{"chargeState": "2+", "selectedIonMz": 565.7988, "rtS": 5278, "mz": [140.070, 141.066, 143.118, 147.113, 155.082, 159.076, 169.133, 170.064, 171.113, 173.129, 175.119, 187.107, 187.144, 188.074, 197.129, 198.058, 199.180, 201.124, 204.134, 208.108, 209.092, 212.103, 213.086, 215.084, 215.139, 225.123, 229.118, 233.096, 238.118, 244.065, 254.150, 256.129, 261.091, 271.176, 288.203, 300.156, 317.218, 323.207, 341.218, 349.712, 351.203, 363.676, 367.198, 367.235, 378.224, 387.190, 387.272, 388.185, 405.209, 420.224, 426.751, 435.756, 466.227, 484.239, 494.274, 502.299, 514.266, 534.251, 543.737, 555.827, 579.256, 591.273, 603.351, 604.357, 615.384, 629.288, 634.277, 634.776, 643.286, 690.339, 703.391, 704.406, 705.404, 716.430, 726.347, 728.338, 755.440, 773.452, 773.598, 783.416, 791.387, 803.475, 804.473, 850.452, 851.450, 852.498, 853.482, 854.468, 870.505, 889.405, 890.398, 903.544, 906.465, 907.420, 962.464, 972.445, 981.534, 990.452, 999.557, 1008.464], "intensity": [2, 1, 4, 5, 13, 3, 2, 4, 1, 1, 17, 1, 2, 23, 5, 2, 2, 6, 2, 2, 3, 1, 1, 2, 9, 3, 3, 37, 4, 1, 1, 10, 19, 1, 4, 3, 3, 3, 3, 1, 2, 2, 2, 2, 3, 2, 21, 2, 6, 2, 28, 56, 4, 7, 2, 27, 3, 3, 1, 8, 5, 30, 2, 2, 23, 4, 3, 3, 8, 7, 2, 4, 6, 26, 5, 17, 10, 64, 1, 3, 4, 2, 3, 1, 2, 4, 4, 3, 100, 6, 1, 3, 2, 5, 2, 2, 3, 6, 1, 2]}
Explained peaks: 141.066 is int. GT-H2O | 155.082 is int. PG | 159.076 is int. GT | 175.119 is y1 | 187.144 is int. TI-CO | 197.129 is int. TI-H2O | 201.124 is int. ID-CO | 215.139 is int. TI | 229.118 is int. ID | 233.096 is a2 | 238.118 is int. PGT-H2O | 256.129 is int. PGT | 261.091 is b2 | 271.176 is y2-NH3 | 288.203 is y2 | 349.712 is y6-H2O^2 | 378.224 is y7-H2O^2 | 387.190 is int. GTID | 387.272 is y3 | 426.751 is y8-H2O^2 | 435.756 is y8^2 | 484.239 is int. PGTID | 502.299 is y4 | 615.384 is y5 | 716.430 is y6 | 755.440 is y7-H2O | 773.452 is y7 | 852.498 is y8-H2O | 853.482 is y8-NH3 | 870.505 is y8 | 981.534 is y9-H2O | 999.557 is y9
Possible identities:
#1 MEPGTIDVIR | 0.99
Modifications: none
Formula: C48H83N13O16S
Matched intensity: 66%
Protein's organism: Bdellovibrio bacteriovorus
Precursor neutral mass: 1129.583 Da
Order taken from the database: none

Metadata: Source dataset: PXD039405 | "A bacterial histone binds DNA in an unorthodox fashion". Recorded for this sample: organism: Bdellovibrio bacteriovorus; material: cells; extract: whole cell extract; method: Q Exactive, HCD, 120 min gradient. enzyme=trypsin. The fragmentation method was HCD.